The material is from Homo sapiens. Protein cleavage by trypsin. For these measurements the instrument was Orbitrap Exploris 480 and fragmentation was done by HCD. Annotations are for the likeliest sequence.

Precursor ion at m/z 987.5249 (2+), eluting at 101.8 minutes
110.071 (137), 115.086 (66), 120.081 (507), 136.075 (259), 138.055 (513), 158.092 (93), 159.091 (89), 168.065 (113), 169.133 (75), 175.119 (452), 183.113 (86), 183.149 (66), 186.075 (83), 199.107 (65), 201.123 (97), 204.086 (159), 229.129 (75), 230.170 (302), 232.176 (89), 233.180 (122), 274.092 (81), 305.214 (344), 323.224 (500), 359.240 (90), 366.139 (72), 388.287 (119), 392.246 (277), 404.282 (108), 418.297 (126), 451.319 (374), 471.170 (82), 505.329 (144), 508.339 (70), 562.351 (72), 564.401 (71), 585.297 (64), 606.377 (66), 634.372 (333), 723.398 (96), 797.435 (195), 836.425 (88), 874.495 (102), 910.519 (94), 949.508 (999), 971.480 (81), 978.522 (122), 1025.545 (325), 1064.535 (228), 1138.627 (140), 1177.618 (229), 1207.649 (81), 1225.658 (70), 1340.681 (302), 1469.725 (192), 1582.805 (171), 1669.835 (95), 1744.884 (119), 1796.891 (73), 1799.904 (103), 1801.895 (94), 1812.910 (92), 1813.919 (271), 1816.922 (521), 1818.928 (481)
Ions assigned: 175.119 y1, 359.240 y3, 836.425 y7, 949.508 y8, 1064.535 y9, 1177.618 y10, 1340.681 y11, 1469.725 y12, 1582.805 y13, 392.246 b1, 505.329 b2, 634.372 b3, 797.435 b4, 910.519 b5, 1025.545 b6, 1138.627 b7, 1225.658 b8, 158.092 y1-NH3, 229.129 y2-NH3, 585.297 y5-NH3, 1207.649 b8-H2O, 606.377 a3, 978.522 parent-H2O 2+, 183.113 LS-H2O internal, 201.123 LS internal, 120.081 imm. F, 136.075 imm. Y, 305.214 cleaved tag
Ranked matches:
#1 (tmtpro)-SLEYLDLSFNQ(deam)IAR (moderate)
#2 (tmtpro)-SLEYLDLSFN(deam)QIAR (very low)
From protein: Lumican (LUM, P51884) | Measured neutral mass: 1973.035 Da